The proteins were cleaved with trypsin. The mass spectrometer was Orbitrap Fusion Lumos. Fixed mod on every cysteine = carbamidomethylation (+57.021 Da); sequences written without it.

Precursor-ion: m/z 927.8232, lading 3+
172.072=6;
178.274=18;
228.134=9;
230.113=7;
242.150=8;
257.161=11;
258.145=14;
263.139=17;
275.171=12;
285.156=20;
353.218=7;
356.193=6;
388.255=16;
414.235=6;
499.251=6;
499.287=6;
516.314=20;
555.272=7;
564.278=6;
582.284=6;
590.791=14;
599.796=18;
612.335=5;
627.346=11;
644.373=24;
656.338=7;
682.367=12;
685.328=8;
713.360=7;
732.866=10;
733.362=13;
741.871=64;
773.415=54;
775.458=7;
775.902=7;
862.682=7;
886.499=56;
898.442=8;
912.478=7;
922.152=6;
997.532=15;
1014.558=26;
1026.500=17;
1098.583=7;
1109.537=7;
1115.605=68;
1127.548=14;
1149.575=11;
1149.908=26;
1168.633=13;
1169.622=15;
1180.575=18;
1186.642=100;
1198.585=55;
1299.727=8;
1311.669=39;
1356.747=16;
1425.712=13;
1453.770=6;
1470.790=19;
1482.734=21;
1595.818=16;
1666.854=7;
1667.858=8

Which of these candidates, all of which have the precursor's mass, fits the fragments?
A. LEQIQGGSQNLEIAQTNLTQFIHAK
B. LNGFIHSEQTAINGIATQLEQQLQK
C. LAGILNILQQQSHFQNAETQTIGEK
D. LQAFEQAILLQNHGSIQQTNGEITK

B: LNGFIHSEQTAINGIATQLEQQLQK. Matches among the b and y ions: 2 for A, 29 for B, 1 for C and 3 for D.

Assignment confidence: 99%
Peaks accounted for: 172.072 (internal NG), 228.134 (b2), 230.113 (internal QT), 242.150 (internal QL), 257.161 (a3), 258.145 (y2-NH3), 275.171 (y2), 285.156 (b3), 356.193 (internal AING), 388.255 (y3), 414.235 (internal QTAI), 499.251 (internal QLEQ), 499.287 (y4-NH3), 516.314 (y4), 555.272 (b10-H2O++), 564.278 (b10++), 590.791 (b11-H2O++), 599.796 (b11++), 627.346 (y5-NH3), 644.373 (y5), 656.338 (b12++), 682.367 (b6), 713.360 (b13++), 732.866 (b14-H2O++), 733.362 (b14-NH3++), 741.871 (b14++), 773.415 (y6), 886.499 (y7), 898.442 (b8), 922.152 (p-NH3+++), 997.532 (y8-NH3), 1014.558 (y8), 1026.500 (b9), 1098.583 (y9-NH3), 1109.537 (b10-H2O), 1115.605 (y9), 1127.548 (b10), 1168.633 (y10-H2O), 1169.622 (y10-NH3), 1180.575 (b11-H2O), 1186.642 (y10), 1198.585 (b11), 1299.727 (y11), 1311.669 (b12), 1356.747 (y12), 1425.712 (b13), 1453.770 (y13-NH3), 1470.790 (y13), 1482.734 (b14), 1595.818 (b15), 1666.854 (b16), 1667.858 (b16 13C)